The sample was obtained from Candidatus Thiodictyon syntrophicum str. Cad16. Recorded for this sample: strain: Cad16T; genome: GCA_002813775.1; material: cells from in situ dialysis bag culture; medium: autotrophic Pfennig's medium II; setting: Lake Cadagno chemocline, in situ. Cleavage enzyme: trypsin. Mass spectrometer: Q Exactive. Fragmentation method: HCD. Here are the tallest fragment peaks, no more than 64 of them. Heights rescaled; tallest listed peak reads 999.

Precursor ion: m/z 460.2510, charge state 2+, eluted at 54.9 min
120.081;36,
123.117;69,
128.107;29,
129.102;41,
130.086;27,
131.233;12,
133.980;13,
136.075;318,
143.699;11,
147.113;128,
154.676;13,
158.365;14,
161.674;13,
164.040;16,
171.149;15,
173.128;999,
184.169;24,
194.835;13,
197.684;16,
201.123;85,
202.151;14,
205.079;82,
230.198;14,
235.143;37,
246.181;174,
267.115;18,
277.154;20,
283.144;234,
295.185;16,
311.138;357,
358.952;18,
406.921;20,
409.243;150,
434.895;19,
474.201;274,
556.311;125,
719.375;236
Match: SLYFYVK (99%)
Elemental formula: C47H66N8O11
Monoisotopic mass: 918.4851 Da
Precursor error: +2.5 ppm
Source protein: Phosphate ABC transporter substrate-binding protein (THSYN_05760, A0A2K8U645)
Neutral mass: 918.487 Da
Fragment ions: 120.081 = imm. F, 129.102 = y1-H2O, 130.086 = y1-NH3, 136.075 = imm. Y, 147.113 = y1, 173.128 = a2, 201.123 = b2, 246.181 = y2, 277.154 = internal LY, 283.144 = internal YF-CO, 311.138 = internal YF, 409.243 = y3, 474.201 = internal YFY, 556.311 = y4, 719.375 = y5